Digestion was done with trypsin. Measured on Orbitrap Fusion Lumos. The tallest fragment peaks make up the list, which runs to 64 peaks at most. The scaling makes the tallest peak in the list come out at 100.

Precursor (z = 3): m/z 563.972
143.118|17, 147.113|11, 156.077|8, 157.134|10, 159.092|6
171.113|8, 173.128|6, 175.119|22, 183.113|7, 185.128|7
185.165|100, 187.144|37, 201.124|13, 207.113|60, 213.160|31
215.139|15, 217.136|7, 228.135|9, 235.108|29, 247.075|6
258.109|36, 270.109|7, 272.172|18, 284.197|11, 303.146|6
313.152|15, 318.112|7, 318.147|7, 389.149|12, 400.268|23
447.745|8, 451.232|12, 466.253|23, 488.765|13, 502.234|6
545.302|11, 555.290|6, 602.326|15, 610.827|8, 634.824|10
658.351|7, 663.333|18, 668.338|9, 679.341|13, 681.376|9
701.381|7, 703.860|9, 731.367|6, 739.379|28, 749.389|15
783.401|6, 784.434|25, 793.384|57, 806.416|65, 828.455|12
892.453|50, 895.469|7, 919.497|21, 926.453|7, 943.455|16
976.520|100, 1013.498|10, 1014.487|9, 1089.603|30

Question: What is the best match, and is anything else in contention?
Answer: VIAADMLGLGFSDKPR [secure, 99%]

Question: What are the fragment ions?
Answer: internal-LG-CO 143.118 | internal-IA-CO 157.134 | internal-LG 171.113 | y1 175.119 | internal-IA 185.128 | a2 185.165 | internal-FS-CO 207.113 | b2 213.160 | internal-GLG 228.135 | internal-FS 235.108 | internal-DM 247.075 | internal-AAD 258.109 | y2 272.172 | b3 284.197 | internal-ADM 318.112 | internal-AADM 389.149 | y3 400.268 | y9^2+ 488.765 | y10^2+ 545.302 | y5 602.326 | y11^2+ 610.827 | y12^2+ 668.338 | y13^2+ 703.860 | y14^2+ 739.379 | y6 749.389 | y7 806.416 | y8 919.497 | y9 976.520 | y10 1089.603

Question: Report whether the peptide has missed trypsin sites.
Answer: None were missed.

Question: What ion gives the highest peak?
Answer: m/z 185.165 is labelled a2, which refers to the first 2 residues (VI), charge 1+, minus CO.

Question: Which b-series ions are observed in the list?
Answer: b2 and b3.